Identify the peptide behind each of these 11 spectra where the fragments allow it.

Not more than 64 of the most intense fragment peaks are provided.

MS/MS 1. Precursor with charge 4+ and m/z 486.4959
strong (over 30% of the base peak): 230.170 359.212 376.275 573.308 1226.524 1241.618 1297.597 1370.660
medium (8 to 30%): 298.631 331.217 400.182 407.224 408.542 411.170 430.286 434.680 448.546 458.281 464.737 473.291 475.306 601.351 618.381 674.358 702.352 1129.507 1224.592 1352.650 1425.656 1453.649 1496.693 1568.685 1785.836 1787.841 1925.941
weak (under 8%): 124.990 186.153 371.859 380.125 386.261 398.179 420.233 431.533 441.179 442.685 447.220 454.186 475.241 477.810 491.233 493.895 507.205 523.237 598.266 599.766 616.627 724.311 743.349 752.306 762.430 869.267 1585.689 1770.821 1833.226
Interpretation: not identified

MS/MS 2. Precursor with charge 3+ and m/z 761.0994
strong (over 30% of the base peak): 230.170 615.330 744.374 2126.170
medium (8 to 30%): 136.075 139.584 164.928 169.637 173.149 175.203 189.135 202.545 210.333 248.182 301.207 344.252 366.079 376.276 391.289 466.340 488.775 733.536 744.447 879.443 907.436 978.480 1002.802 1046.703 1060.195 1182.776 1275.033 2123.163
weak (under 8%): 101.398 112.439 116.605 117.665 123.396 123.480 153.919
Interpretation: [TMT6plex]-AAGADEYAQQDVVK[TMT6plex]K[TMT6plex] picked at isotope +1
Estimated confidence: 99%
Elemental formula: C92[13C]12H169N22[15N]3O31
Peak assignments:
  376.276 y1
  733.536 y2
  466.340 y4^2
  1046.703 y5
  301.207 b1
  615.330 b5
  744.374 b6
  907.436 b7
  978.480 b8
  344.252 a2
  879.443 a7
  136.075 Imm-Y
  230.170 intact tag

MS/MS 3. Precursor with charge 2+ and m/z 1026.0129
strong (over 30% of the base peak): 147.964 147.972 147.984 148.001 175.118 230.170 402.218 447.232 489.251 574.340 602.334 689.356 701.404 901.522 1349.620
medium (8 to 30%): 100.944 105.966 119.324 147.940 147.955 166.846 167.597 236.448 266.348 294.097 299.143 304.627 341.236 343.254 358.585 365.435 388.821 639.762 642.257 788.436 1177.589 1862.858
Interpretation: [TMT6plex]-GDSLVSLSEEDLESGQR picked at isotope +1
Estimated confidence: 99%
Elemental formula: C81[13C]4H141N22[15N]O35
Peak assignments:
  175.118 y1
  447.232 y4
  689.356 y6
  1349.620 y12
  402.218 b2
  489.251 b3
  602.334 b4
  701.404 b5
  788.436 b6
  901.522 b7
  574.340 a4
  230.170 intact tag

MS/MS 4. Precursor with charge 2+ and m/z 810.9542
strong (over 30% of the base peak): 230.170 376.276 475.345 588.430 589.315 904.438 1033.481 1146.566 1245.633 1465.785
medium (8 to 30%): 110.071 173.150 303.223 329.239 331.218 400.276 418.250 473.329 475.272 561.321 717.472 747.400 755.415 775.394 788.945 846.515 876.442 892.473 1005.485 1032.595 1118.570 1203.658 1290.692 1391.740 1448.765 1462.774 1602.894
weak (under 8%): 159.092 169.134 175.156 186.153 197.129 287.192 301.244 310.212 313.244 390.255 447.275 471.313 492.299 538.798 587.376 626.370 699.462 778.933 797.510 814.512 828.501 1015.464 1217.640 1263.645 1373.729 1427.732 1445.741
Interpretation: [TMT6plex]-TSGNWEELVK[TMT6plex]
Estimated confidence: 99%
Elemental formula: C67[13C]8H119N15[15N]2O22 | Source protein: Clathrin heavy chain (CLTC, A0A8C0MFZ6)
Peak assignments:
  376.276 y1
  475.345 y2
  588.430 y3
  717.472 y4
  846.515 y5
  1032.595 y6
  1203.658 y8
  1290.692 y9
  331.218 b1
  418.250 b2
  475.272 b3
  589.315 b4
  775.394 b5
  904.438 b6
  1033.481 b7
  1146.566 b8
  1245.633 b9
  699.462 y4-H2O
  828.501 y5-H2O
  1015.464 b7-H2O
  303.223 a1
  390.255 a2
  447.275 a3
  561.321 a4
  747.400 a5
  876.442 a6
  1005.485 a7
  1118.570 a8
  1217.640 a9
  159.092 Imm-W
  230.170 intact tag

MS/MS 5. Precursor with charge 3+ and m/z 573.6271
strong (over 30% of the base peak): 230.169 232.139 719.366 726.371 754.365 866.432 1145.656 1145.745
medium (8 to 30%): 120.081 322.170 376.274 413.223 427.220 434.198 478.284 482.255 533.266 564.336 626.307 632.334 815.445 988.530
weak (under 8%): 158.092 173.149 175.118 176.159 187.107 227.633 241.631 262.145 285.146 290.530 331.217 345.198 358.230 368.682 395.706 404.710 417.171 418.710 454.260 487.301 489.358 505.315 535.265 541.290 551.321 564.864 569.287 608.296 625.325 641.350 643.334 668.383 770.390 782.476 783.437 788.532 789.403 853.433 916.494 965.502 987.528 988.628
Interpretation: [TMT6plex]-DHSGQVFSVVSN[Deamidated]GR
Estimated confidence: 99%
Elemental formula: C70[13C]4H116N21[15N]O25
Peak assignments:
  175.118 y1
  232.139 y2
  434.198 y4
  533.266 y5
  632.334 y6
  719.366 y7
  866.432 y8
  965.502 y9
  345.198 b1
  482.255 b2
  241.631 b2^2
  569.287 b3
  285.146 b3^2
  626.307 b4
  754.365 b5
  853.433 b6
  427.220 b6^2
  643.334 b10^2
  158.092 y1-NH3
  417.171 y4-NH3
  608.296 b4-H2O
  368.682 b5-H2O^2
  418.710 b6-NH3^2
  535.265 b8-H2O^2
  454.260 a2
  541.290 a3
  726.371 a5
  187.107 internal SV
  120.081 Imm-F
  230.169 intact tag

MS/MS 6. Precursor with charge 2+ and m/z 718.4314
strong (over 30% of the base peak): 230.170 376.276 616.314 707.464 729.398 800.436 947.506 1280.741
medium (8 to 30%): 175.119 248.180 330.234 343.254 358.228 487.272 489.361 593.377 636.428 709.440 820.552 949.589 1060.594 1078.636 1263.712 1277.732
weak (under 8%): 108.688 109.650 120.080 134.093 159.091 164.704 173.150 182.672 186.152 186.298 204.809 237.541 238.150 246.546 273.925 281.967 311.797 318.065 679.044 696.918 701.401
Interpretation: [TMT6plex]-QEEIAFLK[TMT6plex]
Estimated confidence: 99%
Elemental formula: C61[13C]8H112N12[15N]2O18
Peak assignments:
  376.276 y1
  489.361 y2
  636.428 y3
  707.464 y4
  820.552 y5
  949.589 y6
  1078.636 y7
  358.228 b1
  487.272 b2
  616.314 b3
  729.398 b4
  800.436 b5
  947.506 b6
  1060.594 b7
  330.234 a1
  701.401 a4
  120.080 Imm-F
  230.170 intact tag

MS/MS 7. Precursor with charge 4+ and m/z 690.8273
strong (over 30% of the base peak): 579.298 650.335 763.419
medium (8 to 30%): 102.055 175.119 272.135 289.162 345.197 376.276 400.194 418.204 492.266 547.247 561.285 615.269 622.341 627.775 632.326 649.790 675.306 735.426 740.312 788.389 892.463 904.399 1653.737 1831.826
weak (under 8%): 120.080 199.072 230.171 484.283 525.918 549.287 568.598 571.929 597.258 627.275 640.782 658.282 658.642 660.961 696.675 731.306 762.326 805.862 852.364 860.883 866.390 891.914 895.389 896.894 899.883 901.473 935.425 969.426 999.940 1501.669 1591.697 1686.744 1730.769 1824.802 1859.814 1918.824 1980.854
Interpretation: [TMT6plex]-DFSALESQLQDTQELLQEENR with a calcium ion in place of two protons (+37.947 Da); the site is not settled
Estimated confidence: 90%
Source protein: Myosin-9 (MYH9, Q258K2)
Peak assignments:
  175.119 y1
  289.162 y2
  418.204 y3
  547.247 y4
  675.306 y5
  788.389 y6
  901.473 y7
  1653.737 y13
  345.197 b1
  492.266 b2
  579.298 b3
  650.335 b4
  763.419 b5
  892.463 b6
  1501.669 b11
  1730.769 b13
  1859.814 b14
  272.135 y2-NH3
  400.194 y3-H2O
  658.282 y5-NH3
  1980.854 y16-NH3
  561.285 b3-H2O
  632.326 b4-H2O
  622.341 a4
  735.426 a5
  1831.826 a14
  102.055 Imm-E
  120.080 Imm-F
  230.171 intact tag

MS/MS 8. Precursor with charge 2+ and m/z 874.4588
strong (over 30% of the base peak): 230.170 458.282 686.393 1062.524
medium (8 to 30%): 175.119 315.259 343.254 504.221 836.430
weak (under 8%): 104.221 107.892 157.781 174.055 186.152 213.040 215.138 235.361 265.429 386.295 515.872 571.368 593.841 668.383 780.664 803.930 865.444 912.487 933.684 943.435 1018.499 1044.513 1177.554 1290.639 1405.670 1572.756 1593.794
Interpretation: [TMT6plex]-LDIDPETITW[Dioxidation]QR
Estimated confidence: 85%
Elemental formula: C74[13C]4H123N18[15N]O26 | Source protein: C-1-tetrahydrofolate synthase, cytoplasmic (MTHFD1, A0A8C0QKM5)
Peak assignments:
  175.119 y1
  836.430 y6
  1062.524 y8
  1177.554 y9
  1290.639 y10
  1405.670 y11
  343.254 b1
  458.282 b2
  571.368 b3
  686.393 b4
  912.487 b6
  504.221 y3-NH3
  1044.513 y8-H2O
  668.383 b4-H2O
  315.259 a1
  865.444 precursor-H2O^2
  215.138 internal TI
  230.170 intact tag

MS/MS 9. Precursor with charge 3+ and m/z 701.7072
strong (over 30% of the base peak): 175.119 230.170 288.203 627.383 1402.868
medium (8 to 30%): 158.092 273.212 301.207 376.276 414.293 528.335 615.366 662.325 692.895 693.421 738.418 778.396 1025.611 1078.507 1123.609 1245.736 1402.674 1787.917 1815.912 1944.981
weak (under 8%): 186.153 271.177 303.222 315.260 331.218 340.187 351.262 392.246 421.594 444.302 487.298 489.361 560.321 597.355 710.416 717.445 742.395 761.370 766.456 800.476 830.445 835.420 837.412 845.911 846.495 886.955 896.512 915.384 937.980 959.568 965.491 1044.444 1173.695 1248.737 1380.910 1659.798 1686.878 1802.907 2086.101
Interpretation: [TMT6plex]-ALNSM[Dioxidation]GQDLERPLELR
Estimated confidence: 90%
Elemental formula: C85[13C]4H152N25[15N]O30S | Source protein: Desmoglein-1 (DSG1, Q02413)
Peak assignments:
  175.119 y1
  288.203 y2
  627.383 y5
  392.246 y6^2
  1025.611 y8
  1802.907 y15
  301.207 b1
  414.293 b2
  528.335 b3
  615.366 b4
  778.396 b5
  835.420 b6
  1078.507 b8
  1686.878 b13
  1815.912 b14
  158.092 y1-NH3
  271.177 y2-NH3
  766.456 y6-NH3
  1123.609 y9-NH3
  597.355 b4-H2O
  761.370 b5-NH3
  273.212 a1
  1787.917 a14
  340.187 internal PLE
  230.170 intact tag

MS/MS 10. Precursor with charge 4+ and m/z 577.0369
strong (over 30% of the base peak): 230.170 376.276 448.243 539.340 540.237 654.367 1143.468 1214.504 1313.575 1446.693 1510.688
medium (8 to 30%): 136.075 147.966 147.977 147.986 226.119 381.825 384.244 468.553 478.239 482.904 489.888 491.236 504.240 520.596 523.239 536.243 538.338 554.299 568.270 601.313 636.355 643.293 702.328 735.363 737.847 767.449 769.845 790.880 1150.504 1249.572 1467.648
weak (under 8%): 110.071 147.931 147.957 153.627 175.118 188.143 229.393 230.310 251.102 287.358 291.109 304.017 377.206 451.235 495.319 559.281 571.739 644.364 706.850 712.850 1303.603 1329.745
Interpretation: [TMT6plex]-M[Oxidation]APYQGPDAVPGALDYK[TMT6plex] and a calcium ion in place of two protons (+37.947 Da), position not fixed by the fragments
Estimated confidence: 90%
Source protein: Actinin alpha 4 (ACTN4, A0A8C0SAG8)
Peak assignments:
  376.276 y1
  539.340 y2
  654.367 y3
  767.449 y4
  706.850 y11^2
  735.363 y12^2
  377.206 b1
  448.243 b2
  1143.468 b8
  1214.504 b9
  1313.575 b10
  1467.648 b12
  636.355 y3-H2O
  790.880 y13-NH3^2
  384.244 b2-CH4SO
  644.364 b4-CH4SO
  1150.504 b9-CH4SO
  1249.572 b10-CH4SO
  226.119 internal PGA
  136.075 Imm-Y
  230.170 intact tag

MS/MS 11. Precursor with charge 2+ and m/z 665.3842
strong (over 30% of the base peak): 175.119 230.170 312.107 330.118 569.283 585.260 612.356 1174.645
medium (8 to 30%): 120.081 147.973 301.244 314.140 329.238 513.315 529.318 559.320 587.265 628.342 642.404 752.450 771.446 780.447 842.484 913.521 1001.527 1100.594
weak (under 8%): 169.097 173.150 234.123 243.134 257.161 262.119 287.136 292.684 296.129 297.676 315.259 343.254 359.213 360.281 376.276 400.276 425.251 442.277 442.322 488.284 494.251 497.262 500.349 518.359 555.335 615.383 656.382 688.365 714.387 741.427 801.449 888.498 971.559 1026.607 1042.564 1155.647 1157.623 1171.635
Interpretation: [TMT6plex]-VAELEAALQ[Deamidated]R
Estimated confidence: 99%
Elemental formula: C55[13C]4H101N14[15N]O19 | Source protein: Keratin, type II cytoskeletal 8 (KRT8, A0A8C0TLW9)
Peak assignments:
  175.119 y1
  488.284 y4
  559.320 y5
  688.365 y6
  801.449 y7
  1001.527 y9
  329.238 b1
  400.276 b2
  529.318 b3
  642.404 b4
  771.446 b5
  842.484 b6
  913.521 b7
  1026.607 b8
  1155.647 b9
  287.136 y2-NH3
  301.244 a1
  656.382 precursor-H2O^2
  230.170 intact tag

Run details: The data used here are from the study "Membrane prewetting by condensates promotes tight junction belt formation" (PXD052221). The sample was sourced from Canis lupus familiaris. Cleavage enzyme: trypsin. Instrument for these spectra: Orbitrap Fusion Lumos.